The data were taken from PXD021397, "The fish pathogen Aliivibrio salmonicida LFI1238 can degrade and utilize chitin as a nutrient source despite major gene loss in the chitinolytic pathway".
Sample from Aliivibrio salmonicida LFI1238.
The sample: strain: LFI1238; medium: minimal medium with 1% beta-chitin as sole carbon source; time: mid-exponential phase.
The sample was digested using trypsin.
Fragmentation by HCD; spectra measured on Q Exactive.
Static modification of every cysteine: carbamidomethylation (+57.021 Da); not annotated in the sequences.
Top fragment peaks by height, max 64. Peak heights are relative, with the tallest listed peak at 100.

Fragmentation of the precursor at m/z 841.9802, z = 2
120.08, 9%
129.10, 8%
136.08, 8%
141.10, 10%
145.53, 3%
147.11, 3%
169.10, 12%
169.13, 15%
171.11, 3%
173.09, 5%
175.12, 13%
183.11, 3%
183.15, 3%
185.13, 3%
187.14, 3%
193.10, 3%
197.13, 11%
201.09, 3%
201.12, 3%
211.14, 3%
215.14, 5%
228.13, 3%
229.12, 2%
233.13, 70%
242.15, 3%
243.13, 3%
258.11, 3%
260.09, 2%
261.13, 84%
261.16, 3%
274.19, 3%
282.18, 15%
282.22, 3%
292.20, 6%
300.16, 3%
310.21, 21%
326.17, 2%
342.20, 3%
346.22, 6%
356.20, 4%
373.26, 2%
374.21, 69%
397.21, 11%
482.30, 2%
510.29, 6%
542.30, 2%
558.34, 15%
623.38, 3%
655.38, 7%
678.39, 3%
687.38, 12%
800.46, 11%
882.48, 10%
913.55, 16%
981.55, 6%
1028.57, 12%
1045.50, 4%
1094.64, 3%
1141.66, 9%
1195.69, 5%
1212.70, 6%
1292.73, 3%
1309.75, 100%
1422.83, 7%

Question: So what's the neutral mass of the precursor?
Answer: Taking the proton mass 1.00728 off the m/z and then multiplying by 2 gives 1681.946 Da.

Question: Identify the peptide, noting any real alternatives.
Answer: {"M[Oxidation]IIPALDLIEGQVVR": "confident, 99%"}

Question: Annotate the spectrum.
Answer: 141.10 (int(PA-28)), 169.10 (int(PA)), 175.12 (y1), 183.15 (int(IP-28)), 185.13 (int(AL)), 197.13 (b2-64), 201.12 (int(LD-28)), 211.14 (int(IP)), 215.14 (int(IE-28)), 228.13 (int(QV)), 229.12 (int(LD)), 233.13 (a2), 243.13 (int(IE)), 261.13 (b2), 274.19 (y2), 282.18 (int(IPA)), 300.16 (int(ALD)), 310.21 (b3-64), 342.20 (int(LDL)), 346.22 (a3), 356.20 (b3-18), 373.26 (y3), 374.21 (b3), 397.21 (int(PALD)), 510.29 (int(PALDL)), 542.30 (b5), 558.34 (y5), 623.38 (int(PALDLI)), 687.38 (y6), 800.46 (y7), 913.55 (y8), 1028.57 (y9), 1141.66 (y10), 1212.70 (y11), 1292.73 (y12-17), 1309.75 (y12), 1422.83 (y13)

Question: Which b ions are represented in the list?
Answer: b2, b3 and b5.

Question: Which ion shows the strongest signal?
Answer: m/z 1309.75 represents y12, namely the last 12 residues (PALDLIEGQVVR), charge 1+.

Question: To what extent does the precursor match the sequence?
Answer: +1.3 ppm, based on a calculated m/z of 841.9791.

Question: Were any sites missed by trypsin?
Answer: Count: 0.